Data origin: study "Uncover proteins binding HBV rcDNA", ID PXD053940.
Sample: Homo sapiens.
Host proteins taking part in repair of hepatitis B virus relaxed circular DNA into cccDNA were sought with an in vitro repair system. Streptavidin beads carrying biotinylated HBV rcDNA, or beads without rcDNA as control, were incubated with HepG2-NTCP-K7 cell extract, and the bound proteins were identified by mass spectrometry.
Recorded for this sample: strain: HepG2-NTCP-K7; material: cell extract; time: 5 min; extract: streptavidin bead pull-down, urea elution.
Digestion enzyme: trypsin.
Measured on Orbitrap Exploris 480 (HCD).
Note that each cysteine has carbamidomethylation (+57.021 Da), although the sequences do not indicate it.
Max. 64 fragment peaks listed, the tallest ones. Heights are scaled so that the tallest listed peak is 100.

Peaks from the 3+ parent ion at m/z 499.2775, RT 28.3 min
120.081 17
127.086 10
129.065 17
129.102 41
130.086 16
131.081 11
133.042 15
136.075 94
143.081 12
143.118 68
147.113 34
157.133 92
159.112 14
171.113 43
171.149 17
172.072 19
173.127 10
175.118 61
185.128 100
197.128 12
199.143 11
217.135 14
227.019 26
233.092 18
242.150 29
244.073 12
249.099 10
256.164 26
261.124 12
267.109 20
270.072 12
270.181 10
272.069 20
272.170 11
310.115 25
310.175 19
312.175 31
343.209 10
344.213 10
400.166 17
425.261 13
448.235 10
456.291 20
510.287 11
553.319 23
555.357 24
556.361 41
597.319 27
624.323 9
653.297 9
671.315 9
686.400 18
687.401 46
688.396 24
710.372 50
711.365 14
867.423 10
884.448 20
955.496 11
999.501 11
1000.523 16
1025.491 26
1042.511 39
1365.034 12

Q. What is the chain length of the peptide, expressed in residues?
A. The peptide has 13 residues.

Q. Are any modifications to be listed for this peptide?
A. Yes, namely carbamylation on K9.

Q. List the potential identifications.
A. LAAVVSACK(+43.01)QLHR
Est. probability: 90%

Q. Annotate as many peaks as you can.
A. 133.042 = imm(C(cam)), 157.133 = a2, 175.118 = y1, 185.128 = b2, 242.150 = int(AAV), 256.164 = b3, 270.181 = int(AVV), 312.175 = y2, 425.261 = y3, 553.319 = y4, 867.423 = y6-NH3, 884.448 = y6, 955.496 = y7, 1025.491 = y8-NH3, 1042.511 = y8

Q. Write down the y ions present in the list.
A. y1, y2, y3, y4, y6, y7 and y8.

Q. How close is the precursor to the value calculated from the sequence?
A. We calculate m/z 499.2769, so the error is +1.2 ppm.